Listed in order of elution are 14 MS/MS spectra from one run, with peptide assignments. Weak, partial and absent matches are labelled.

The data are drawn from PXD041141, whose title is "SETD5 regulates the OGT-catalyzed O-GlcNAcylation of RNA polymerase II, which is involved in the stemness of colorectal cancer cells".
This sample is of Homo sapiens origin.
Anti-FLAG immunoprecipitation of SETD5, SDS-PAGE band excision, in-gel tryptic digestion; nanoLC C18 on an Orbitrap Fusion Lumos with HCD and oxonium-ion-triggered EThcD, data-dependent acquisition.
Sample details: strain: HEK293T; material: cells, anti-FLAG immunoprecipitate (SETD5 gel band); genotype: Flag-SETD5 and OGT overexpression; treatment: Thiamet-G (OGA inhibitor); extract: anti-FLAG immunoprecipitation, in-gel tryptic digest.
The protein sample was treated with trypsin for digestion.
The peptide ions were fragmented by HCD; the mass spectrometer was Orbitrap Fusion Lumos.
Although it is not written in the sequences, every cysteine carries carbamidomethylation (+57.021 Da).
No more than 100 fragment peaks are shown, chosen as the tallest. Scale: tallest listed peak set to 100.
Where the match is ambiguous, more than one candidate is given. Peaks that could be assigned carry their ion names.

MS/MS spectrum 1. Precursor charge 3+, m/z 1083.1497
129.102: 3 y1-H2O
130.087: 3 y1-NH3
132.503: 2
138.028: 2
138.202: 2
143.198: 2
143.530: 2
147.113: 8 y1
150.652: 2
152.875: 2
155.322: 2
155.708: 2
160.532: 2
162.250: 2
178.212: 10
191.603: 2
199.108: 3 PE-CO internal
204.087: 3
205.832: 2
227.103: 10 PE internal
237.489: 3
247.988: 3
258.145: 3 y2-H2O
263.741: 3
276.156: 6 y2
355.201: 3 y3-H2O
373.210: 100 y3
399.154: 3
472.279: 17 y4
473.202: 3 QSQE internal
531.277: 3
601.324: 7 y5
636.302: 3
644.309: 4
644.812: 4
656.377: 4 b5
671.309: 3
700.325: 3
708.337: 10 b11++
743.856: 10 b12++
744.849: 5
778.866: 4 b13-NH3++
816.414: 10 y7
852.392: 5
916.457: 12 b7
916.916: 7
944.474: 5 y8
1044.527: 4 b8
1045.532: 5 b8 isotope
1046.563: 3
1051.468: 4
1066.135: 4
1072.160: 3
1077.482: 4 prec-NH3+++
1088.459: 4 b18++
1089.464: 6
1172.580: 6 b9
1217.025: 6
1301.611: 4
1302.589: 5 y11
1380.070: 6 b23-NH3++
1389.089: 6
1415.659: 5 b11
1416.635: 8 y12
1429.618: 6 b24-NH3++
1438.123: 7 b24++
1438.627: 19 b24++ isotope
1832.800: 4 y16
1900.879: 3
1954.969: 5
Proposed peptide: RKELEMEQQNEASEENN(deam)DQQSQEVPEK (0.45); or RKELEMEQQNEASEEN(deam)NDQQSQEVPEK (0.40); or RKELEMEQQN(deam)EASEENNDQQSQEVPEK (0.10)
The fragments leave the site open.

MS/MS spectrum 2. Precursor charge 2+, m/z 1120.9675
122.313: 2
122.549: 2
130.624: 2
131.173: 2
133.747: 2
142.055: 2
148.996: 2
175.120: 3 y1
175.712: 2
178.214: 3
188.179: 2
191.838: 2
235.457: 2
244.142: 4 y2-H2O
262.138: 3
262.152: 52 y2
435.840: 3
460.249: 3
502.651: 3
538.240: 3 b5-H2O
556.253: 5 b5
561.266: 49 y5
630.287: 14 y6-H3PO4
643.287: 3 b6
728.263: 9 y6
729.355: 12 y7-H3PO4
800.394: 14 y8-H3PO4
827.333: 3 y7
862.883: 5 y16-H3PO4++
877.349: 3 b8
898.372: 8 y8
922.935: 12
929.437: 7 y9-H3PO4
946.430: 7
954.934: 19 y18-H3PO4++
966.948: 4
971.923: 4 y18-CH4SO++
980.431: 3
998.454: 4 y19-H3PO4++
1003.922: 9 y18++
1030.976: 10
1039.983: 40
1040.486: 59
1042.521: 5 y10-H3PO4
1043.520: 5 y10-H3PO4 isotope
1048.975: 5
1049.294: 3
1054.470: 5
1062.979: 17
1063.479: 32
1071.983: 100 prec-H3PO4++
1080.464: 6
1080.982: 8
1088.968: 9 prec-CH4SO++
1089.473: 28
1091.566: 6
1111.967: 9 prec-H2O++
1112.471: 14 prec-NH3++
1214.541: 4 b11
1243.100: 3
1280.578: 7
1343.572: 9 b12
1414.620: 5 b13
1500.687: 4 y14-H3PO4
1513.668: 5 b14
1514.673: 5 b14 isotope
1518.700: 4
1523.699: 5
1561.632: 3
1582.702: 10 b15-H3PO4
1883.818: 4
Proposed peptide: FSPSHSSM(ox)SHLEAVS(ph)PSDSR (0.98)
Calculated monoisotopic mass: 2239.9205 Da | Matched intensity: 57% | Order taken from the database: F1-S2, P3-H5, S7-M8, S9-L11, P16-D18

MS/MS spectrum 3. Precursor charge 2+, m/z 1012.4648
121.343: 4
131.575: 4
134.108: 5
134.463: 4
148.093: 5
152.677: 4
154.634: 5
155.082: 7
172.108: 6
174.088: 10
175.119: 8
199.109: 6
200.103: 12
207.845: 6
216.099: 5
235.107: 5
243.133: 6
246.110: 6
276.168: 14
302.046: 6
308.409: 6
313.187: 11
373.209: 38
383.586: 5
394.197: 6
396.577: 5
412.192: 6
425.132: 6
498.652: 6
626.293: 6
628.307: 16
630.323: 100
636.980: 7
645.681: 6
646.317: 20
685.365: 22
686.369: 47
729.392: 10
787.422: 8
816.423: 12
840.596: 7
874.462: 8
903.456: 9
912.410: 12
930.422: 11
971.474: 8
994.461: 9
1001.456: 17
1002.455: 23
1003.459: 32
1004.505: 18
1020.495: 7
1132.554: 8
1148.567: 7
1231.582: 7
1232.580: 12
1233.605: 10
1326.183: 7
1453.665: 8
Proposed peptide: no reliable match

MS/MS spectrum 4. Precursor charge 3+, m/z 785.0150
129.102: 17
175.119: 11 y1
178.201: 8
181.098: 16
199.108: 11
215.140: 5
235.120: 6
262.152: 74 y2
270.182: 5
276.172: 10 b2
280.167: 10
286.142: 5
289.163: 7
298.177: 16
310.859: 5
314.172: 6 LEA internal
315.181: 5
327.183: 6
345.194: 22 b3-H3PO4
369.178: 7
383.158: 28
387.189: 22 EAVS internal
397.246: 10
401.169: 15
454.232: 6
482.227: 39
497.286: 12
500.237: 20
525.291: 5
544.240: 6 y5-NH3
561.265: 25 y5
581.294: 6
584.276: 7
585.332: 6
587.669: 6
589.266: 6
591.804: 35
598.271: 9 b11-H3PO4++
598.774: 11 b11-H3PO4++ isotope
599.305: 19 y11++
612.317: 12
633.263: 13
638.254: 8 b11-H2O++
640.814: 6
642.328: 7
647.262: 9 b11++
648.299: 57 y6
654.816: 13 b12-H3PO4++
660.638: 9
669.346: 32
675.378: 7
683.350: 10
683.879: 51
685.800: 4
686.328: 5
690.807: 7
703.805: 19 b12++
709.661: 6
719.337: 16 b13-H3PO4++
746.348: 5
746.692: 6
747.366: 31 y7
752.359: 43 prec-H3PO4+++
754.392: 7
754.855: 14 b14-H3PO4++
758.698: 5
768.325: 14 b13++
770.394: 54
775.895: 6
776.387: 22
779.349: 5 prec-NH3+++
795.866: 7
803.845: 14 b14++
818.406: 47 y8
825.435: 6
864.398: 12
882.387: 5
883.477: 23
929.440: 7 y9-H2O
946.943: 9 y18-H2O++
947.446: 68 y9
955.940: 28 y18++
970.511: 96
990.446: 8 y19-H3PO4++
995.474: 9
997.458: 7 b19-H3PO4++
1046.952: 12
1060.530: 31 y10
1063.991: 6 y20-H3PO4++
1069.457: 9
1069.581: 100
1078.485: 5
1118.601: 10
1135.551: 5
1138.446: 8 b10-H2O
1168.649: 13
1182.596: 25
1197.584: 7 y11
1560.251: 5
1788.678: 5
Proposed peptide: KFS(ph)PSHSSMSHLEAVSPSDSR (0.90)
Calculated monoisotopic mass: 2352.0206 Da | Matched intensity: 42% | Order taken from the database: K1-F2, P4-S10, P17-D19

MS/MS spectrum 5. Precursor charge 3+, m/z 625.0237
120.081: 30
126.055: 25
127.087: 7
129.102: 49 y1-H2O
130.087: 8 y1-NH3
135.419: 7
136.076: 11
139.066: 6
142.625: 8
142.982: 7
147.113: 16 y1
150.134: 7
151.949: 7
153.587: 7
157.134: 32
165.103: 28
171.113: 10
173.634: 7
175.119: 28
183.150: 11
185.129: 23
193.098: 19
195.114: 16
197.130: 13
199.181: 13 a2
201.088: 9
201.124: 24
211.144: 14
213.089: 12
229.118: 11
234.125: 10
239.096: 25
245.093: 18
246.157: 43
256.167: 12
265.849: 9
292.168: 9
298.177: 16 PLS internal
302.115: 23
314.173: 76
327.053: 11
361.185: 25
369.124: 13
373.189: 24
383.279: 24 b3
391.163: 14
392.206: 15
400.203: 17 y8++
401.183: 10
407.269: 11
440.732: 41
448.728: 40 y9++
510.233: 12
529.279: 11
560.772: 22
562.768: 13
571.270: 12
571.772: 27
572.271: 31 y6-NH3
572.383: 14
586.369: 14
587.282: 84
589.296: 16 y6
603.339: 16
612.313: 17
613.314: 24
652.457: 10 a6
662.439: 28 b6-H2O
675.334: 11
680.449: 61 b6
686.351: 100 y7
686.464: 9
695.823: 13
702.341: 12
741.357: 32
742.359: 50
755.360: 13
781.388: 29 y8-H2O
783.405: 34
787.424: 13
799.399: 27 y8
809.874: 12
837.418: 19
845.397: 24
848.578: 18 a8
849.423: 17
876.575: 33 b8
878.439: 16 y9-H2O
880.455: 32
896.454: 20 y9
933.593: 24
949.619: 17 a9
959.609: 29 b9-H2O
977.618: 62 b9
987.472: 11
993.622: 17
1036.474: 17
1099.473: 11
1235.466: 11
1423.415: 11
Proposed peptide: LLRPLSPVTPP(ox)PPNSGSK (0.25); or LLRPLSPVTPPP(ox)PNSGSK (0.10); or anything else (0.65)
The fragments leave the site open.

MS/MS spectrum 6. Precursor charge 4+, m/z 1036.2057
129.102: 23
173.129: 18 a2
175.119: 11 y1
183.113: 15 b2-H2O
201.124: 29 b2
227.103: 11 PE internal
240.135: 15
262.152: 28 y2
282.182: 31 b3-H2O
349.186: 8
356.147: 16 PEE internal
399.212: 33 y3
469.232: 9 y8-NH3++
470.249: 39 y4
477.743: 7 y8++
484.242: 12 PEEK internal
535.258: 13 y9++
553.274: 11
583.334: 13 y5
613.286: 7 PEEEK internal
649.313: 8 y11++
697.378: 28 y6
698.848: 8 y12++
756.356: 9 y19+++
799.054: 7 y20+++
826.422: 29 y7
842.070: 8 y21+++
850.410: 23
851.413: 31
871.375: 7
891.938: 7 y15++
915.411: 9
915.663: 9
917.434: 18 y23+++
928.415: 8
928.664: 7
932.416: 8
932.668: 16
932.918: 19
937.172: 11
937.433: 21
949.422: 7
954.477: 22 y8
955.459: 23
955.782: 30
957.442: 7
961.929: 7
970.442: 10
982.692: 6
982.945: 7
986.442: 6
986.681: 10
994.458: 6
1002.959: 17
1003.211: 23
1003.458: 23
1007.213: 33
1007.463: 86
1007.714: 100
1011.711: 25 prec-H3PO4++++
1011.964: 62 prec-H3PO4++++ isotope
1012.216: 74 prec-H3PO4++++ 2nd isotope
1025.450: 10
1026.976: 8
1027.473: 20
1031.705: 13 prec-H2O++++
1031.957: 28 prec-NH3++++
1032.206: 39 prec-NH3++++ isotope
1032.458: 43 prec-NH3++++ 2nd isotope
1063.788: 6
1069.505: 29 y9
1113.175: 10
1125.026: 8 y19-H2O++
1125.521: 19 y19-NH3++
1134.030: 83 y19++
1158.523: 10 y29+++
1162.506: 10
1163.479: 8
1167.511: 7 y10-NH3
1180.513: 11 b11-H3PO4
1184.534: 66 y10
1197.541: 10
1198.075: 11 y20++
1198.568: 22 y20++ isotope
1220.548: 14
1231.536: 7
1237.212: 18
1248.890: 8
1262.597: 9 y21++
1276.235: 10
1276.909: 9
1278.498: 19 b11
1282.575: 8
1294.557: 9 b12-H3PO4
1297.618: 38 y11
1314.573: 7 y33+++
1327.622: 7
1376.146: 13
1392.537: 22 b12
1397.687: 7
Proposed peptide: VTVSS(ph)DHEEVDNPEEKPEEEKEEVIDDQENLAHSR (0.55); or VTVS(ph)SDHEEVDNPEEKPEEEKEEVIDDQENLAHSR (0.35)
The fragments leave the site open.

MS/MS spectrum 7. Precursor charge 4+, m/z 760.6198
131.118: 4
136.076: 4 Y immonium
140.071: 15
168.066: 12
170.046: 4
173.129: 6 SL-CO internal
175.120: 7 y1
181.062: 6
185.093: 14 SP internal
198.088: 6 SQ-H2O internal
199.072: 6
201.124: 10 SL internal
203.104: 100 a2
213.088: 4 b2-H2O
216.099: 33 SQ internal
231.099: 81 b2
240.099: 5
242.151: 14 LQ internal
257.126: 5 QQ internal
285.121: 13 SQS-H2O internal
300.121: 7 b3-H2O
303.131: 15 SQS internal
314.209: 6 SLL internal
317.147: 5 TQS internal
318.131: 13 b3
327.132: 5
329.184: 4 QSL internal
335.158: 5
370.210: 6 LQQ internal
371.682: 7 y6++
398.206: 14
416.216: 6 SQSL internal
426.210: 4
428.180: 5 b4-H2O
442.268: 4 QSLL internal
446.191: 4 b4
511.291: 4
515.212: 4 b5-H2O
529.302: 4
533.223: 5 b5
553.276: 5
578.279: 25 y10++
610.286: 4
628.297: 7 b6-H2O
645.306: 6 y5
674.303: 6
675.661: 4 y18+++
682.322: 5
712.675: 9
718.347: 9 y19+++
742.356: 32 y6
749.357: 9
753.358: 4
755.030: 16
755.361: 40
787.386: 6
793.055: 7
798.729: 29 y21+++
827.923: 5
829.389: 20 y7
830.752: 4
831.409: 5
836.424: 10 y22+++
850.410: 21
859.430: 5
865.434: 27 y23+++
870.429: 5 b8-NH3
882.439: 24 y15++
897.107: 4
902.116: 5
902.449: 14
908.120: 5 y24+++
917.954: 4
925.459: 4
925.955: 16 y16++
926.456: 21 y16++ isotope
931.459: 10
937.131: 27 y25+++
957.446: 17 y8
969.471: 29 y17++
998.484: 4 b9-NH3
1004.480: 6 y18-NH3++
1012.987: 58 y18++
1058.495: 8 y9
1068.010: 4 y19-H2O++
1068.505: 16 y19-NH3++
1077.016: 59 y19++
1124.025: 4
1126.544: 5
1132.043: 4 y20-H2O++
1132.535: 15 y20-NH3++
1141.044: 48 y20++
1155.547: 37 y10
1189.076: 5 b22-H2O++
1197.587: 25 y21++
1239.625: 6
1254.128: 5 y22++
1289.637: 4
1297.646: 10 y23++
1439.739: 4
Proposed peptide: TESQSLLQQSSSPFR(me)GHPTQSPGYSYR (0.80); or anything else (0.20)

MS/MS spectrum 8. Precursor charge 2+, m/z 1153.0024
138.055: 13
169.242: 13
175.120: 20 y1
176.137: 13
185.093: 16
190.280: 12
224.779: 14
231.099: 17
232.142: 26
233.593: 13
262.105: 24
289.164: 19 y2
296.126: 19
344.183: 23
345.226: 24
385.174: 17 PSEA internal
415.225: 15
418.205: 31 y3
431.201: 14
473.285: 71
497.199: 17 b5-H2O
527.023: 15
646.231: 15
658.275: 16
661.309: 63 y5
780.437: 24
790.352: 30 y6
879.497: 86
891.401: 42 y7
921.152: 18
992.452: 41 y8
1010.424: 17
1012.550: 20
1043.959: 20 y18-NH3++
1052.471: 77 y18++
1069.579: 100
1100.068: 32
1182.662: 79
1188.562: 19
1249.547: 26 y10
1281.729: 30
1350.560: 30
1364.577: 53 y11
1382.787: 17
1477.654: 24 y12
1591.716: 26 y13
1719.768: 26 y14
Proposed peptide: NSPSEAQNLDE(me)NTTEGWENR (0.85); or anything else (0.15)
Calculated monoisotopic mass: 2303.9891 Da | Matched intensity: 39% | Order taken from the database: N1-S2, P3-A6, E11-N12, G16-W17

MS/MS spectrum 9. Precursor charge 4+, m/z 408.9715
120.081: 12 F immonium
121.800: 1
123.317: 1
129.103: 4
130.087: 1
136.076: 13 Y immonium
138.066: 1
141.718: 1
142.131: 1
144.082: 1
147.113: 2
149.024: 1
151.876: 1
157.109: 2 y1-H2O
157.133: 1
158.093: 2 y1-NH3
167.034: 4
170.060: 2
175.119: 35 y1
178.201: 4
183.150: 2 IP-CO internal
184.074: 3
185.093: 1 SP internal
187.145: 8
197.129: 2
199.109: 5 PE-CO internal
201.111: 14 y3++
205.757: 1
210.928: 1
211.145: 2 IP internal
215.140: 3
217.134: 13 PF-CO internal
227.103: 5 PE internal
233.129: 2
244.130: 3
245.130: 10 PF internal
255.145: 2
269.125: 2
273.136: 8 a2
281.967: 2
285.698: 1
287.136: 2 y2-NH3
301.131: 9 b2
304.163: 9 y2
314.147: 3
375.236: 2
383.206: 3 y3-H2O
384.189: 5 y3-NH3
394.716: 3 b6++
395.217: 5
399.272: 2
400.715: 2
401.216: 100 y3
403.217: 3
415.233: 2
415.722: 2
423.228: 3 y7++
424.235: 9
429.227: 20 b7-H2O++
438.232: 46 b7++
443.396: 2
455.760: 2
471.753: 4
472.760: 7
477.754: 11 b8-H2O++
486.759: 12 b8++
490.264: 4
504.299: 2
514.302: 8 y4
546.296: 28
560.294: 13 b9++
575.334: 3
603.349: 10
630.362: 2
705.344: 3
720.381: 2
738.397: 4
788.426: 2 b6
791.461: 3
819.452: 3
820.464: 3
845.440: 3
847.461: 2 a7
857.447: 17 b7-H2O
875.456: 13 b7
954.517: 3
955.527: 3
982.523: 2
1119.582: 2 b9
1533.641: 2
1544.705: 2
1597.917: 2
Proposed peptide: HYIR(me)FGSPFIPER (0.85); or anything else (0.15)
Calculated monoisotopic mass: 1631.8572 Da | Matched intensity: 68% | Order taken from the database: H1-Y2, I3-G6

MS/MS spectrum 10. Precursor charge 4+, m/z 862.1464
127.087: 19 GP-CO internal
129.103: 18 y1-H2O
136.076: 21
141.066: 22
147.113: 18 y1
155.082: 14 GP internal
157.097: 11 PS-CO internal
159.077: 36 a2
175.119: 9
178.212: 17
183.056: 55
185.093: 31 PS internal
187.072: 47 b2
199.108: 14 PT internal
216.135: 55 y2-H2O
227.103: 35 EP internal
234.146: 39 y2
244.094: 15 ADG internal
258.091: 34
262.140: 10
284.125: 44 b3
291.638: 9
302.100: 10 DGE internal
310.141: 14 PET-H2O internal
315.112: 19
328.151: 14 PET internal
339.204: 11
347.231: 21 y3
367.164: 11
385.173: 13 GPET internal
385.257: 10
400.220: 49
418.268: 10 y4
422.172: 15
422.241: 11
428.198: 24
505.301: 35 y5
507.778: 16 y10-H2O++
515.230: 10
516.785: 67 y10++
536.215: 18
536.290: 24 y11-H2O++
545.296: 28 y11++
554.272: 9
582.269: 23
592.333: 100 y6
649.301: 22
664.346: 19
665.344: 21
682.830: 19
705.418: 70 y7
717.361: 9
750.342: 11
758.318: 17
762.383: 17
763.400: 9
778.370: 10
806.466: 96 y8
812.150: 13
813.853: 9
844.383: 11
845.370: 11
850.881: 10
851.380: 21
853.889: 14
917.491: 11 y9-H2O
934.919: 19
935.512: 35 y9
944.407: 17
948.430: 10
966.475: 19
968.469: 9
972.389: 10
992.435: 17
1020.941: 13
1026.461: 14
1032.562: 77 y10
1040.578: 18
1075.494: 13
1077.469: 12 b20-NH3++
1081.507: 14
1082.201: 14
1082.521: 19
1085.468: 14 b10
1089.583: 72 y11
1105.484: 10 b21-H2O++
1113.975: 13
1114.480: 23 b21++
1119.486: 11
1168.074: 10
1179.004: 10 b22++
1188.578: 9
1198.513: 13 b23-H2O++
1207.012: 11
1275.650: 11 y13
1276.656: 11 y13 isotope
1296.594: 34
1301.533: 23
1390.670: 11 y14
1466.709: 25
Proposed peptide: GEPSPTWESNITEK(me)DSDPADGEGPETLSSALSK (0.30); or GEPSPTWESNITE(me)KDSDPADGEGPETLSSALSK (0.25); or GEPSPTWE(me)SNITEKDSDPADGEGPETLSSALSK (0.05); or GE(me)PSPTWESNITEKDSDPADGEGPETLSSALSK (0.05); or anything else (0.35)
The fragments leave the site open.

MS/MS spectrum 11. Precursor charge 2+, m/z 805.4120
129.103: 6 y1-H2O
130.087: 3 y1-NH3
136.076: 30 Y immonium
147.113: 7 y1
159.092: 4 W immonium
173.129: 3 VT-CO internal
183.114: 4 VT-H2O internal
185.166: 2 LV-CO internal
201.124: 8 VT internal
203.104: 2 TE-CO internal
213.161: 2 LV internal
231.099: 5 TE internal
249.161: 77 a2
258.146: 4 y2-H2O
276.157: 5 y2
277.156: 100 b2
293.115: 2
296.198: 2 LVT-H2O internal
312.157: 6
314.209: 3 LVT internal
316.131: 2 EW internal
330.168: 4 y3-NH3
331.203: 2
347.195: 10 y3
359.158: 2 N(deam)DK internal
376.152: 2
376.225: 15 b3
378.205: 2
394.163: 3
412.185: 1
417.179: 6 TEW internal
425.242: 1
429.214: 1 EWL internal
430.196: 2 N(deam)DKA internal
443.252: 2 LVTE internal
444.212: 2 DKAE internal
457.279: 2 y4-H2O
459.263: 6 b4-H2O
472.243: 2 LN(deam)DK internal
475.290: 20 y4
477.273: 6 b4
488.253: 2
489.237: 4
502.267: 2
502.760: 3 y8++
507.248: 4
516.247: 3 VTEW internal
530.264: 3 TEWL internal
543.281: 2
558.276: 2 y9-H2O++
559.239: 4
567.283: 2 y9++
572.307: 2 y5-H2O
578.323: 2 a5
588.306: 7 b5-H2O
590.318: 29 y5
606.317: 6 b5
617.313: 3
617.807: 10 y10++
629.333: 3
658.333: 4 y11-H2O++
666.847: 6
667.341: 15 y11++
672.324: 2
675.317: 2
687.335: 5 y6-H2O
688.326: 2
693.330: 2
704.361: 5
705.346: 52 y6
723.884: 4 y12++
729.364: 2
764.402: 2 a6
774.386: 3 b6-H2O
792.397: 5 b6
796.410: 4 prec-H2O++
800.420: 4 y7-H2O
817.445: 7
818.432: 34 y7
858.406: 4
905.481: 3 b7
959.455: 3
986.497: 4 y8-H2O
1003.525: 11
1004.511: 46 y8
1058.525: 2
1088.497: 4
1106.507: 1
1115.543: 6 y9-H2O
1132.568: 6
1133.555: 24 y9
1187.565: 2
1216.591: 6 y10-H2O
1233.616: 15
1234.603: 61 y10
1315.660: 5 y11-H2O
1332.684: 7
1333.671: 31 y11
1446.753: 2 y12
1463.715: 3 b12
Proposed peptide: YLVTEWLN(deam)DKAEK (0.99)
Calculated monoisotopic mass: 1608.8035 Da | Matched intensity: 85% | Order taken from the database: none

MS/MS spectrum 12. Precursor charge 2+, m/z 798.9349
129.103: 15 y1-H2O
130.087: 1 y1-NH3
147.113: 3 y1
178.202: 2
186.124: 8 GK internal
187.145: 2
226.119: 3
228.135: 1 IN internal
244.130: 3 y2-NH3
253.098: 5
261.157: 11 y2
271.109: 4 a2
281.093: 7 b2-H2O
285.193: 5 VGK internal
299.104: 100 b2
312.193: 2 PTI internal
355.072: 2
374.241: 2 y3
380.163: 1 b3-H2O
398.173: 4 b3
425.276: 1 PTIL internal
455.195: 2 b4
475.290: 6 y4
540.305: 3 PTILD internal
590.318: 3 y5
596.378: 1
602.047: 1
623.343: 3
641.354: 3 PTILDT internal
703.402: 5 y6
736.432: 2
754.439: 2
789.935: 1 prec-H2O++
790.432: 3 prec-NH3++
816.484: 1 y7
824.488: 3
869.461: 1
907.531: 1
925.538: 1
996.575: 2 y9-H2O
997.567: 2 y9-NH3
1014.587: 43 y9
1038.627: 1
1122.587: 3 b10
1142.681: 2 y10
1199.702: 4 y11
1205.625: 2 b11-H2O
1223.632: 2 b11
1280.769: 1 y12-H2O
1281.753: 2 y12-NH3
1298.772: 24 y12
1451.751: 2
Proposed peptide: EFVGKPTILDTINK with a sodium ion in place of a proton (+21.982 Da); the site is not settled (0.90)

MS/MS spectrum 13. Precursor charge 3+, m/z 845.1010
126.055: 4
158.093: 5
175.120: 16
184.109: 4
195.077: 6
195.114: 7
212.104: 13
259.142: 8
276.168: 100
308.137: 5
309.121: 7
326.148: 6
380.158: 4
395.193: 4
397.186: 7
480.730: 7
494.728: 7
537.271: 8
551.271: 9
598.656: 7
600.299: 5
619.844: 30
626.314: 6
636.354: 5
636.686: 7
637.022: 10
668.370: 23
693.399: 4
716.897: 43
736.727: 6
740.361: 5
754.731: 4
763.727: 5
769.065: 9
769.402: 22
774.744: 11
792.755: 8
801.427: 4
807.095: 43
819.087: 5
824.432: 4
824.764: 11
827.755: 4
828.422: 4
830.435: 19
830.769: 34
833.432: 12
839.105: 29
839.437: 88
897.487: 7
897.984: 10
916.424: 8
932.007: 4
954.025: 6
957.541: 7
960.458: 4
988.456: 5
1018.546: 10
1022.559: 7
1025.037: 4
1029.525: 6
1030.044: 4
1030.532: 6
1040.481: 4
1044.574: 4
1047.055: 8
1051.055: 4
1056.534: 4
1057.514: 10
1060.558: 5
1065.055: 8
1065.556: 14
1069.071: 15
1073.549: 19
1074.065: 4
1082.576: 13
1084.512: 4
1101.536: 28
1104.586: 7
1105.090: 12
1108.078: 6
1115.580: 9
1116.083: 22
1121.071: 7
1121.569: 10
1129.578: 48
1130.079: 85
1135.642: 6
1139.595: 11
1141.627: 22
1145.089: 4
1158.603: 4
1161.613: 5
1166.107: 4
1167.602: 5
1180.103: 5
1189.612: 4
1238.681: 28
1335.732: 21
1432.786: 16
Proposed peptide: unidentified

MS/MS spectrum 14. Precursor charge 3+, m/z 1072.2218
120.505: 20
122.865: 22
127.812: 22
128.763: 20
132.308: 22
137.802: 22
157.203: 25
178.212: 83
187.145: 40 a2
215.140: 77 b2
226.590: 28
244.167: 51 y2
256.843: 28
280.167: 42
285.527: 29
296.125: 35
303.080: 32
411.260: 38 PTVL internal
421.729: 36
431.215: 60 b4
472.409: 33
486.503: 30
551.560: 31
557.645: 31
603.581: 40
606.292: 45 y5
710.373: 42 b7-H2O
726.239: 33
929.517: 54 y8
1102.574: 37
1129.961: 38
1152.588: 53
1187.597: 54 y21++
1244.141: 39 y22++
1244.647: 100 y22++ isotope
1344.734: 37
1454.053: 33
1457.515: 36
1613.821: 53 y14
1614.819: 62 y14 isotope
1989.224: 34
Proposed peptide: ITTDPTVLATTLNM(ox)LPGLIHS(ph)PLICTTPK (0.80); or anything else (0.20)